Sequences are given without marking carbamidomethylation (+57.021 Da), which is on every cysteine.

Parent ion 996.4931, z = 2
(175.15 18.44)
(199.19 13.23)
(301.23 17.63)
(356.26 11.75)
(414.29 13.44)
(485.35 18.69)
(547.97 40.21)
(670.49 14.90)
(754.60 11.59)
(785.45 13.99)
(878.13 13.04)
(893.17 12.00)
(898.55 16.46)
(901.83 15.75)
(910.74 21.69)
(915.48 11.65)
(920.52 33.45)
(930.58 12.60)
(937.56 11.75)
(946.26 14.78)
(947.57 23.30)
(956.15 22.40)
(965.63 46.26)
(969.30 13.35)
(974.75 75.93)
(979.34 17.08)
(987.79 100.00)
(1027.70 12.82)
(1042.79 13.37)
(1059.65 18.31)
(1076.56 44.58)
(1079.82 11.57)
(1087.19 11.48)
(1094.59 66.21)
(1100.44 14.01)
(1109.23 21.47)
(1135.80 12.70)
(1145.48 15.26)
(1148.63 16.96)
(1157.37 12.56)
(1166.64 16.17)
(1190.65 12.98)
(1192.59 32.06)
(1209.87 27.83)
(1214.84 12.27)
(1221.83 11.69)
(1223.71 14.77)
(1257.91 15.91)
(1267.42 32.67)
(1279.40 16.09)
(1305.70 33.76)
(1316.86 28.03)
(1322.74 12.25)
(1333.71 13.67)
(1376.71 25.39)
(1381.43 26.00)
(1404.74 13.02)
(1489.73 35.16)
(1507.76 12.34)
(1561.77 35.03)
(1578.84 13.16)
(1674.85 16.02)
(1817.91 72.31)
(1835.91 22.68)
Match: TAQLANALDEYGIERGDR
ID confidence: firm
Other possibilities: none
Modifications: none
Molecular formula: C83H134N26O31
Theoretical neutral mass: 1990.9708 Da
Mass error: +0.4 ppm
Matched intensity: 52%
Observed mass: 1990.972 Da
Stretches of unproven order: N6-A7, L8-D9, G12-E14, R15-D17
Peak labels: y1 = 175.15; b3 = 301.23; b4 = 414.29; b5 = 485.35; y9^2 = 547.97; b7 = 670.49; y13^2 = 754.60; y7-NH3 = 785.45; b9 = 898.55; y16^2 = 910.74; y17^2 = 946.26; y8-H2O = 947.57; y8 = 965.63; p-H2O^2 = 987.79; b10 = 1027.70; y9 = 1094.59; b11 = 1190.65; y10-NH3 = 1192.59; y11-NH3 = 1305.70; y11 = 1322.74; y12-NH3 = 1376.71; b14 = 1489.73; y13 = 1507.76; y14-NH3 = 1561.77; y14 = 1578.84; y15-NH3 = 1674.85; b17 = 1817.91

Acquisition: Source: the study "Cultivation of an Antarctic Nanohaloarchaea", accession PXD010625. Sample conditions: run type: fraction series; organism: Candidatus Nanohaloarchaeum antarcticus with Halorubrum lacusprofundi (enrichment co-culture); material: cells (whole cell protein extract); extract: SDS-PAGE gel slice, in-gel trypsin digest; fraction: gel slice 52-95 kDa. The proteins underwent trypsin digestion. Instrument | Orbitrap Fusion Lumos. Fragment m/z values are accurate only to about 0.5.